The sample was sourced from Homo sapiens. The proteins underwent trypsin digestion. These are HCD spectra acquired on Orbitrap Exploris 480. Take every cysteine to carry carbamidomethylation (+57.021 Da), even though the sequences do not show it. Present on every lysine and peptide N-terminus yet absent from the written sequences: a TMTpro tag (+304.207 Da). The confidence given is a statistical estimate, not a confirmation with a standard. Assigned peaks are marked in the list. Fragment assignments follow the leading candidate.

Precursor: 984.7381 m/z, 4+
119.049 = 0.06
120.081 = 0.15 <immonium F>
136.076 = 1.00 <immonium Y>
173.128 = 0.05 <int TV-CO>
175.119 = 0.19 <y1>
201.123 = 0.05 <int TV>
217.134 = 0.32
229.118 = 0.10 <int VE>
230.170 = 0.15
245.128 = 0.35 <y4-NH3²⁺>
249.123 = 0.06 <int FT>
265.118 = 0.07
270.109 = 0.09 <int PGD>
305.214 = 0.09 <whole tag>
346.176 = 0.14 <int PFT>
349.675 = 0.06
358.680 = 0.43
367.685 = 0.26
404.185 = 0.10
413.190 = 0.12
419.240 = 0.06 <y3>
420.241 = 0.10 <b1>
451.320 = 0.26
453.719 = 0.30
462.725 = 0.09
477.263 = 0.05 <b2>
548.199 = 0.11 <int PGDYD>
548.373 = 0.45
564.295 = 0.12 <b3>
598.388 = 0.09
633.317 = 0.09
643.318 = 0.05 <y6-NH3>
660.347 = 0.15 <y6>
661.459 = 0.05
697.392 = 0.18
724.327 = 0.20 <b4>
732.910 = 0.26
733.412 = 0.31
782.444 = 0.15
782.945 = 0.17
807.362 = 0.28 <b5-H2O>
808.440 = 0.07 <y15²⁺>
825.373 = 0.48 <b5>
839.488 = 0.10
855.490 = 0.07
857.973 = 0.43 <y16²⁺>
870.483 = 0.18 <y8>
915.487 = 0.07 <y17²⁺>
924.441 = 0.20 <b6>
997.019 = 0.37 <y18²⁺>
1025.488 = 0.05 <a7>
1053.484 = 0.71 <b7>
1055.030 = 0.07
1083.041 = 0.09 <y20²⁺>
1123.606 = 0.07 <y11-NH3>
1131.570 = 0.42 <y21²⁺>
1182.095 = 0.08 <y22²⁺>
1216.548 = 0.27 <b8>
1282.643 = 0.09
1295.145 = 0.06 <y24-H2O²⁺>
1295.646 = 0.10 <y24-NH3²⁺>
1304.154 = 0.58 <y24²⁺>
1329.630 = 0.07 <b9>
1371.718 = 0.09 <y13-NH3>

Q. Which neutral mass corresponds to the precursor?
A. Applying (m/z − 1.00728) × 4 yields 3934.923 Da.

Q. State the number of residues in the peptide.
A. A total of 33 residues.

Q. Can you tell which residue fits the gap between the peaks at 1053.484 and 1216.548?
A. The distance between the peaks is 163.064, which fits the residue mass of tyrosine (Y), 163.063.

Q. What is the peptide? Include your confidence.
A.
1. DGSCTVEYIPFTPGDYDVNITFGGRPIPGSPFR (confidence 99%)

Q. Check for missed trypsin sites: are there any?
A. None were missed.

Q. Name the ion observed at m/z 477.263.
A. m/z 477.263 is assigned as b2, that is, the first 2 residues (DG), charge 1+.

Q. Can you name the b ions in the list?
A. b1, b2, b3, b4, b5, b6, b7, b8 and b9.